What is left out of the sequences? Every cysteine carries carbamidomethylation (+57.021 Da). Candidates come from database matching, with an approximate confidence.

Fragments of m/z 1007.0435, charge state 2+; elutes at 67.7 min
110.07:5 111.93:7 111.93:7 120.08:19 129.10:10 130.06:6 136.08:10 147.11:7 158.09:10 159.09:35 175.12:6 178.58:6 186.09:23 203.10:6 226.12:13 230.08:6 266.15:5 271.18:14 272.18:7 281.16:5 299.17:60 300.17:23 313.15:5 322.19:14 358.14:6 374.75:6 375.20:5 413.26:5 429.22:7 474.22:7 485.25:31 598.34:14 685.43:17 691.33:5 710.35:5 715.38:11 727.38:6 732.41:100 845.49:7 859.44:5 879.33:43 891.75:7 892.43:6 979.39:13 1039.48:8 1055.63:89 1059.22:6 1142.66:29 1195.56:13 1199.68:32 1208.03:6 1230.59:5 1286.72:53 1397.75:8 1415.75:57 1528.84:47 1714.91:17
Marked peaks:
y1 +R	175.12
y2 +F	322.19
y6	732.41
y7 +I	845.49
y9 +PL	1055.63
y10 +S	1142.66
y11 +G	1199.68
y12 +S	1286.72
y13 +E	1415.75
y14 +L	1528.84
y15 +W	1714.91
b2 +NA	186.09
b3 +L	299.17
b4 +W	485.25
b5 +L	598.34
b6 +E	727.38
y6-NH3	715.38
y13-H2O	1397.75
b3-H2O	281.16
b6-NH3	710.35
a2	158.09
a3	271.18
int. LW-CO	272.18
int. LW	300.17
int. LWL	413.26
int. WLE	429.22
immonium F	120.08
immonium W	159.09
Top candidate: NALWLESGSPLIPLAEFR
Chance of being right: 0.99
Theoretical neutral mass: 2012.0731 Da
Precursor error: -0.3 ppm
Bond coverage: 12 of 17
Species: Brassica napus
Measured neutral mass: 2012.072 Da

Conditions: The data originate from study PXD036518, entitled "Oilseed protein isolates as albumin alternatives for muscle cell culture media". Sample conditions: organism: Brassica napus; material: rapeseed protein isolate; extract: alkaline extraction, acid precipitation, soluble at pH 7.2, ultrafiltration 3 kDa. Cleaved with trypsin. Measured on Orbitrap Exploris 480 (HCD).